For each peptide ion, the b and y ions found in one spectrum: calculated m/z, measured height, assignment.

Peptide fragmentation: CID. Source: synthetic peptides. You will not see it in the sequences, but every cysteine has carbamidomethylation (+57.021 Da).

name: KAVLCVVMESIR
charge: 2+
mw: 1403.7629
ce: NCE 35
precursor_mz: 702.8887
peak_mz: [200.139, 288.203, 299.208, 367.697, 375.235, 385.733, 412.292, 497.246, 504.278, 553.788, 559.291, 572.323, 603.323, 615.833, 635.318, 638.841, 671.391, 734.387, 770.459, 833.455, 901.500, 993.486, 1030.542, 1106.570, 1117.574, 1205.638, 1230.658, 1276.675]
abundance: [1, 2, 7, 2, 19, 1, 19, 4, 17, 3, 3, 17, 3, 5, 41, 5, 36, 60, 19, 53, 12, 100, 16, 78, 6, 40, 6, 45]
assignment: ["b2", "y2", "b3", "y6++", "y3", "b7++", "b4", "y8++", "y4", "y9++", "b10++", "b5", "y10++", "b11++", "y5", "y11++", "b6", "y6", "b7", "y7", "b8", "y8", "b9", "y9", "b10", "y10", "b11", "y11"]

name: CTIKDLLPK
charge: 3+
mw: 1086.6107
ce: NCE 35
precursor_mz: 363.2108
peak_mz: [147.113, 179.128, 235.670, 244.166, 252.136, 262.086, 293.184, 309.649, 357.250, 366.191, 375.170, 413.773, 422.733, 464.297, 470.334, 471.260, 503.265, 585.361, 618.292, 713.456, 731.376, 844.460]
abundance: [9, 3, 4, 51, 6, 7, 5, 14, 100, 2, 6, 29, 17, 16, 16, 6, 3, 12, 7, 2, 14, 3]
assignment: ["y1", "y3++", "y4++", "y2", "b4++", "b2", "y5++", "b5++", "y3", "b6++", "b3", "y7++", "b7++", "y8++", "y4", "b8++", "b4", "y5", "b5", "y6", "b6", "b7"]

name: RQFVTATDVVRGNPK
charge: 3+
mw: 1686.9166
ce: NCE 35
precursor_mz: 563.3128
peak_mz: [244.166, 285.167, 316.679, 335.703, 358.208, 385.238, 402.722, 415.230, 432.235, 442.751, 460.235, 493.275, 509.769, 528.793, 531.304, 571.331, 579.317, 628.852, 632.352, 637.354, 665.865, 670.399, 702.386, 703.389, 722.886, 766.415, 769.468, 771.413, 804.436, 884.495, 919.463, 985.543, 1018.532, 1056.580, 1157.627]
abundance: [13, 2, 4, 1, 1, 61, 2, 5, 6, 4, 2, 6, 2, 3, 15, 4, 2, 3, 11, 14, 4, 14, 5, 16, 100, 11, 6, 9, 3, 9, 40, 5, 3, 2, 1]
assignment: ["y2", "b2", "b5++", "y6++", "y3", "y7++", "b7++", "y4", "b3", "y8++", "b8++", "y9++", "b9++", "y10++", "b4", "y5", "y11++", "y12++", "b5", "b11++", "b12++", "y6", "y13++", "b6", "b13++", "y14++", "y7", "b14++", "b7", "y8", "b8", "y9", "b9", "y10", "y11"]

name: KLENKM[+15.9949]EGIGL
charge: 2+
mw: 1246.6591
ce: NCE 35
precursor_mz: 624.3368
peak_mz: [189.123, 242.186, 302.207, 359.229, 371.229, 380.705, 439.226, 445.226, 473.737, 485.272, 488.271, 503.747, 530.279, 558.790, 560.289, 613.367, 635.307, 760.402, 763.402, 877.445, 889.445, 946.466, 1006.487, 1059.550, 1119.571]
abundance: [5, 11, 4, 6, 31, 3, 4, 8, 12, 12, 5, 5, 100, 25, 12, 17, 5, 6, 9, 33, 23, 11, 29, 7, 31]
assignment: ["y2", "b2", "y3", "y4", "b3", "b6++", "y8++", "b7++", "b8++", "b4", "y5", "y9++", "b9++", "b10++", "y10++", "b5", "y6", "b6", "y7", "y8", "b7", "b8", "y9", "b9", "y10"]

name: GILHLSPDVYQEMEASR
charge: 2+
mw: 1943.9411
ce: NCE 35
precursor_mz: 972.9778
peak_mz: [333.188, 421.256, 462.231, 507.221, 534.340, 593.271, 621.372, 706.312, 718.425, 722.314, 831.383, 833.452, 842.406, 850.372, 887.925, 932.520, 1013.436, 1095.583, 1112.504, 1223.642, 1227.531, 1324.584, 1352.684, 1411.616, 1483.725, 1524.700, 1612.768, 1661.759, 1683.805, 1770.837]
abundance: [2, 15, 2, 4, 35, 11, 35, 2, 2, 4, 51, 11, 3, 5, 20, 10, 11, 4, 17, 4, 4, 88, 3, 100, 2, 29, 3, 2, 1, 1]
assignment: ["y3", "b4", "y4", "y8++", "b5", "y5", "b6", "y12++", "b7", "y6", "y14++", "b8", "b15++", "y7", "y15++", "b9", "y8", "b10", "y9", "b11", "y10", "y11", "b12", "y12", "b13", "y13", "b14", "y14", "b15", "b16"]

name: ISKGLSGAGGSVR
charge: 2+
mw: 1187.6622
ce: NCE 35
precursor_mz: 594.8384
peak_mz: [175.119, 201.123, 274.187, 329.218, 345.680, 361.219, 386.240, 414.732, 418.241, 458.248, 475.262, 494.780, 499.324, 507.783, 538.296, 546.299, 586.356, 603.321, 643.377, 690.353, 714.414, 771.436, 803.437, 828.457, 860.458, 915.489, 988.553, 1014.558]
abundance: [2, 2, 1, 5, 1, 2, 6, 1, 3, 2, 13, 54, 19, 3, 43, 7, 100, 24, 2, 49, 6, 2, 14, 1, 64, 2, 6, 4]
assignment: ["y1", "b2", "y2", "b3", "y8++", "y3", "b4", "b10++", "y4", "b11++", "y5", "y11++", "b5", "b12++", "y12++", "y6", "b6", "y7", "b7", "y8", "b8", "b9", "y9", "b10", "y10", "b11", "y11", "b12"]

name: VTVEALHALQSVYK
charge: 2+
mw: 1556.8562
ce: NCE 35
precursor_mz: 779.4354
peak_mz: [300.192, 310.176, 375.711, 404.732, 409.245, 411.229, 429.234, 467.771, 473.261, 496.277, 500.271, 529.803, 531.801, 565.322, 575.317, 613.356, 624.335, 624.851, 629.843, 679.377, 706.383, 729.901, 737.419, 750.414, 808.456, 821.452, 934.536, 945.515, 1058.599, 1062.594, 1129.636, 1149.626, 1248.695, 1258.679, 1357.747, 1411.758]
abundance: [4, 18, 2, 1, 3, 3, 4, 1, 5, 35, 9, 2, 3, 10, 5, 13, 14, 9, 19, 46, 8, 30, 35, 26, 56, 27, 26, 100, 35, 20, 25, 10, 11, 11, 3, 10]
assignment: ["b3", "y2", "b7++", "y7++", "y3", "b8++", "b4", "b9++", "y8++", "y4", "b5", "y9++", "b10++", "y10++", "b11++", "b6", "y5", "b12++", "y11++", "y12++", "b13++", "y13++", "y6", "b7", "y7", "b8", "b9", "y8", "y9", "b10", "y10", "b11", "b12", "y11", "y12", "b13"]

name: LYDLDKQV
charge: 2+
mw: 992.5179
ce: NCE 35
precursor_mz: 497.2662
peak_mz: [246.145, 277.155, 374.240, 392.182, 438.727, 440.724, 489.267, 505.266, 602.351, 620.293, 717.378, 748.388, 876.446, 880.441]
abundance: [3, 30, 6, 20, 46, 6, 63, 3, 14, 5, 100, 14, 26, 6]
assignment: ["y2", "b2", "y3", "b3", "b7++", "y7++", "y4", "b4", "y5", "b5", "y6", "b6", "b7", "y7"]

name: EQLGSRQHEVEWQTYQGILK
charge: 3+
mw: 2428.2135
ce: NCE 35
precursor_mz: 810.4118
peak_mz: [258.108, 260.197, 371.193, 373.281, 400.206, 411.740, 428.214, 430.302, 468.736, 475.769, 515.246, 533.257, 558.361, 568.809, 582.791, 633.330, 647.313, 671.347, 682.864, 721.424, 740.352, 747.385, 799.406, 804.382, 815.915, 822.472, 854.906, 879.944, 936.465, 950.531, 957.995, 1000.466, 1001.511, 1028.977, 1030.021, 1065.507, 1085.519, 1086.563, 1136.610, 1142.061, 1150.593, 1164.576, 1265.652, 1293.618, 1364.721, 1479.698, 1493.763]
abundance: [6, 8, 3, 4, 2, 3, 2, 25, 17, 1, 4, 58, 15, 22, 53, 11, 100, 8, 7, 46, 52, 9, 49, 11, 2, 75, 16, 4, 27, 64, 2, 27, 25, 28, 53, 10, 54, 63, 75, 33, 10, 11, 55, 13, 26, 2, 9]
assignment: ["b2", "y2", "b3", "y3", "b7++", "y7++", "b4", "y4", "b8++", "y8++", "b5", "b9++", "y5", "y9++", "b10++", "y10++", "b11++", "b6", "y11++", "y6", "b12++", "y12++", "b7", "b13++", "y13++", "y7", "b14++", "y14++", "b8", "y8", "y15++", "b16++", "y16++", "b17++", "y17++", "b9", "b18++", "y18++", "y9", "b19++", "y19++", "b10", "y10", "b11", "y11", "b12", "y12"]

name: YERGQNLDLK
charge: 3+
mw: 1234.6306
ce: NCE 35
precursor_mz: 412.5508
peak_mz: [130.602, 147.113, 260.197, 293.113, 301.679, 317.651, 375.224, 394.219, 431.214, 449.214, 472.270, 488.728, 536.791, 545.270, 602.351, 634.294, 748.337]
abundance: [1, 5, 62, 5, 3, 3, 17, 1, 5, 2, 21, 100, 11, 1, 8, 3, 2]
assignment: ["y2++", "y1", "y2", "b2", "y5++", "b5++", "y3", "y7++", "b7++", "b3", "y8++", "b8++", "y9++", "b9++", "y5", "b5", "b6"]

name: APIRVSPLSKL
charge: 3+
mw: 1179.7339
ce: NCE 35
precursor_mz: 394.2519
peak_mz: [169.097, 269.179, 279.186, 312.695, 322.703, 347.229, 361.221, 417.763, 438.282, 450.287, 460.313, 506.829, 525.327, 537.351, 555.356, 557.366, 624.383]
abundance: [9, 3, 51, 100, 11, 26, 9, 6, 6, 9, 11, 97, 3, 9, 51, 77, 26]
assignment: ["b2", "b5++", "y5++", "b6++", "y6++", "y3", "b7++", "b8++", "b4", "y8++", "y4", "y9++", "b10++", "b5", "y10++", "y5", "b6"]

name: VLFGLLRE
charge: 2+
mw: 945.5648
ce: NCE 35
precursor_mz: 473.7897
peak_mz: [148.060, 213.160, 304.162, 360.228, 367.713, 400.263, 417.246, 424.255, 530.334, 587.351, 643.418, 734.420, 799.519, 847.504]
abundance: [3, 34, 8, 9, 27, 17, 36, 4, 16, 23, 5, 100, 14, 2]
assignment: ["y1", "b2", "y2", "b3", "y6++", "b7++", "y3", "y7++", "b5", "y5", "b6", "y6", "b7", "y7"]

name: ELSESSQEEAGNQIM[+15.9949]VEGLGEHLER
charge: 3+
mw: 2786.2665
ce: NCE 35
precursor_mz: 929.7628
peak_mz: [304.162, 330.166, 370.688, 417.246, 455.741, 459.209, 520.262, 546.241, 554.305, 569.796, 633.273, 643.314, 683.347, 699.856, 740.369, 761.331, 763.885, 820.907, 849.417, 853.453, 884.936, 890.374, 910.474, 949.457, 1013.979, 1019.416, 1039.517, 1078.008, 1090.453, 1121.524, 1138.585, 1147.475, 1165.040, 1186.021, 1229.561, 1242.563, 1261.518, 1273.077, 1285.620, 1307.085, 1329.619, 1389.576, 1398.705, 1502.661, 1526.763, 1649.696, 1748.764, 1877.807]
abundance: [3, 2, 2, 3, 12, 1, 8, 4, 8, 4, 3, 14, 3, 15, 23, 6, 13, 8, 100, 3, 65, 13, 20, 49, 59, 6, 8, 23, 6, 47, 10, 17, 67, 8, 15, 8, 4, 17, 5, 4, 10, 2, 2, 4, 1, 2, 1, 2]
assignment: ["y2", "b3", "y6++", "y3", "y8++", "b4", "y9++", "b5", "y4", "y10++", "b6", "y11++", "y5", "y12++", "y6", "b7", "y13++", "y14++", "y15++", "y7", "y16++", "b8", "y8", "y17++", "y18++", "b9", "y9", "y19++", "b10", "y20++", "y10", "b11", "y21++", "b22++", "y22++", "b23++", "b12", "y23++", "y11", "b24++", "y24++", "b13", "y12", "b14", "y13", "b15", "b16", "b17"]

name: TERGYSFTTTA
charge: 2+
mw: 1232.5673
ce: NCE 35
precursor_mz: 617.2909
peak_mz: [191.103, 292.150, 393.198, 471.719, 502.246, 522.243, 540.266, 572.767, 607.283, 694.315, 841.384, 942.432, 1003.484, 1043.479]
abundance: [19, 12, 12, 12, 6, 25, 25, 100, 31, 19, 69, 69, 6, 88]
assignment: ["y2", "y3", "y4", "b8++", "y9++", "b9++", "y5", "b10++", "b5", "b6", "b7", "b8", "y9", "b9"]